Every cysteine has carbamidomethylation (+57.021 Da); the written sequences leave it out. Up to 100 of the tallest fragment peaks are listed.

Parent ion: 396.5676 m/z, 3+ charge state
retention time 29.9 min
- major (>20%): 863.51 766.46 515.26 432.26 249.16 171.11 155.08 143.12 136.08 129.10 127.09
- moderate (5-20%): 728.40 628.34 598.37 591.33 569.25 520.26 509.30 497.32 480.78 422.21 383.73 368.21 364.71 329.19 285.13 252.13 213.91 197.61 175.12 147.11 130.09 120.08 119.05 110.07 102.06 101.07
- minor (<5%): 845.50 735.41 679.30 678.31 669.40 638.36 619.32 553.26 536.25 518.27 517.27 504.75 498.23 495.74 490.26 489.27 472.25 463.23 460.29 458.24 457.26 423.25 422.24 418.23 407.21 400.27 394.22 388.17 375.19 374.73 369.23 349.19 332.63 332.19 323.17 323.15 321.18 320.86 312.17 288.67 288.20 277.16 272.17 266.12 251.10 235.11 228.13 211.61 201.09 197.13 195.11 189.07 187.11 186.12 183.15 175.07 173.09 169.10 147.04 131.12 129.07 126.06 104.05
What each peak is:
y1-H2O: 129.10
y1-NH3: 130.09
a2: 143.12
y1: 147.11
b2: 171.11
b3: 228.13
y4^2: 249.16
internal-GPP: 252.13
y9^3: 320.86
internal-GPPP: 349.19
y7-H2O^2: 374.73
y7^2: 383.73
y3: 400.27
b5: 422.24
y8-H2O^2: 423.25
y8^2: 432.26
y9^2: 480.78
y4: 497.32
y10^2: 509.30
y5: 598.37
y6: 669.40
y7: 766.46
y8-H2O: 845.50
y8: 863.51
Candidate: AVGPPPATPPRK
Posterior probability: 99%
PTMs: none
Organism: Mus musculus
Measured neutral mass: 1186.681 Da
Stretches of unproven order: A1-V2, P10-R11

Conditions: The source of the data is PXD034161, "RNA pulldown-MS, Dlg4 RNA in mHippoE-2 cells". Sample from Mus musculus. Conditions of this sample: strain: mHippoE-2; material: hippocampal cell line lysate; extract: RNA pulldown, streptavidin-agarose, biotin elution. Digested with trypsin. Instrument for these spectra: Q Exactive HF.